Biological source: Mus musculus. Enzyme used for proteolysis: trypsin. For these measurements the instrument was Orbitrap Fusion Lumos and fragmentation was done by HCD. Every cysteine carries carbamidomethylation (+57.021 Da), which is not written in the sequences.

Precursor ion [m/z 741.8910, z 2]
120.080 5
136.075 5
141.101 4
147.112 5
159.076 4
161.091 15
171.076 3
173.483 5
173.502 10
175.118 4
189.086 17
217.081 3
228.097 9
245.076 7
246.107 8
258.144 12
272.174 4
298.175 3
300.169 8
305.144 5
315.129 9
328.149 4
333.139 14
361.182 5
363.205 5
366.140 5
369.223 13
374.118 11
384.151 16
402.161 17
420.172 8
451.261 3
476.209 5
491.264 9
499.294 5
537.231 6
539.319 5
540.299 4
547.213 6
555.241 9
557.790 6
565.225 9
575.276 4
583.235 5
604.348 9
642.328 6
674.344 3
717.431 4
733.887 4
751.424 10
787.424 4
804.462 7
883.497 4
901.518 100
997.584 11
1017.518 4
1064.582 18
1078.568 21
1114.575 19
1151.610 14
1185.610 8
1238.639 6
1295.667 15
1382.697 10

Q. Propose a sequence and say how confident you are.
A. TGVFPETPWVPPR
How sure: near certain, 99%

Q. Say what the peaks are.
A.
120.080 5 imm(F)
136.075 5 ?
141.101 4 ?
147.112 5 ?
159.076 4 b(2)
161.091 15 ?
171.076 3 ?
173.483 5 ?
173.502 10 ?
175.118 4 y(1)
189.086 17 ?
217.081 3 ?
228.097 9 ?
245.076 7 ?
246.107 8 ?
258.144 12 b(3)
272.174 4 y(2)
298.175 3 ?
300.169 8 ?
305.144 5 ?
315.129 9 ?
328.149 4 ?
333.139 14 ?
361.182 5 ?
363.205 5 ?
366.140 5 ?
369.223 13 y(3)
374.118 11 ?
384.151 16 ?
402.161 17 ?
420.172 8 ?
451.261 3 y(4)-NH3
476.209 5 ?
491.264 9 y(8)^2
499.294 5 ?
537.231 6 ?
539.319 5 ?
540.299 4 ?
547.213 6 ?
555.241 9 ?
557.790 6 ?
565.225 9 ?
575.276 4 ?
583.235 5 ?
604.348 9 ?
642.328 6 ?
674.344 3 ?
717.431 4 ?
733.887 4 ?
751.424 10 y(6)
787.424 4 ?
804.462 7 ?
883.497 4 ?
901.518 100 ?
997.584 11 ?
1017.518 4 ?
1064.582 18 ?
1078.568 21 y(9)
1114.575 19 b(10)
1151.610 14 ?
1185.610 8 ?
1238.639 6 ?
1295.667 15 ?
1382.697 10 ?

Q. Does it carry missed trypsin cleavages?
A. There are none.

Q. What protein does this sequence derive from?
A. 1-acyl-sn-glycerol-3-phosphate acyltransferase delta (Agpat4, Q8K4X7), residues 291 to 303.

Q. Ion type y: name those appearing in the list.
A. y1, y2, y3, y6, y8 and y9.

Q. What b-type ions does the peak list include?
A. b2, b3 and b10.